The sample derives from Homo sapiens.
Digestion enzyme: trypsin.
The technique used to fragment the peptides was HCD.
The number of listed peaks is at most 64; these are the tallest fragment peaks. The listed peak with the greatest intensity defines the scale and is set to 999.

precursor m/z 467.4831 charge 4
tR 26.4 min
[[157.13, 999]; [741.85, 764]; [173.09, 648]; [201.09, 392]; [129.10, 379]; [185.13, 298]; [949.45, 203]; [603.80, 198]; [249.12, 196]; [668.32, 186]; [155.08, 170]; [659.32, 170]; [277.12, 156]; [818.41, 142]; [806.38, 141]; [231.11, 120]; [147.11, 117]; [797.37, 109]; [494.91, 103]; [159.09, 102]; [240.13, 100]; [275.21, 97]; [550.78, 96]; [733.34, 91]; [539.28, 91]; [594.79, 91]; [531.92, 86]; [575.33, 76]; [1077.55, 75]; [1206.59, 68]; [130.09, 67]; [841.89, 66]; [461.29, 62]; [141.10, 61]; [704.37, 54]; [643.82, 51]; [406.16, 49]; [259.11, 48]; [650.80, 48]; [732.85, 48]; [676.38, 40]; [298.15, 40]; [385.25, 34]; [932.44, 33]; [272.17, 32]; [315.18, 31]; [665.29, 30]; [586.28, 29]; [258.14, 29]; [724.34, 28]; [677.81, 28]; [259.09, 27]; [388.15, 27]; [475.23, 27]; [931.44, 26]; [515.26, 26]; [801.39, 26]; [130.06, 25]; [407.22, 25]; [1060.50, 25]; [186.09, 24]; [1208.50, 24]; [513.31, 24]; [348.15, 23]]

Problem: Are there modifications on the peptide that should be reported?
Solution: Negative.

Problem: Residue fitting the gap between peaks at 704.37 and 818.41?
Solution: A residue mass of 114.04, that of asparagine (N), matches the observed gap of 114.04.

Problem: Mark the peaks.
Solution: y(1) +K at 147.11, y(2) +K at 275.21, y(3) +W at 461.29, y(4) +N at 575.33, y(5) +E at 704.37, y(6) +N at 818.41, y(7) +M at 949.45, y(7)(2+) at 475.23, y(8) +K at 1077.55, y(8)(2+) at 539.28, y(9) +E at 1206.59, y(9)(2+) at 603.80, y(10)(2+) +E at 668.32, y(11)(2+) +F at 741.85, y(11)(3+) at 494.91, y(12)(2+) +E at 806.38, y(13)(2+) +A at 841.89, b(2) +AL at 185.13, y(1)-H2O at 129.10, y(1)-NH3 at 130.09, y(6)-NH3 at 801.39, y(7)-H2O at 931.44, y(9)-H2O(2+) at 594.79, y(10)-H2O(2+) at 659.32, y(11)-H2O(2+) at 732.85, y(11)-NH3(2+) at 733.34, y(12)-H2O(2+) at 797.37, a(2) at 157.13, internal AE-CO at 173.09, internal AE at 201.09, internal EK-H2O at 240.13, internal EF-CO at 249.12, internal EK at 258.14, internal EE at 259.09, internal EF-H2O at 259.11, internal EF at 277.12, internal WK at 315.18, internal AEF at 348.15, internal EFE-H2O at 388.15, internal EFE at 406.16, W immonium at 159.09

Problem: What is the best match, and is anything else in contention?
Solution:
#1 ALAEFEEKMNENWKK 0.99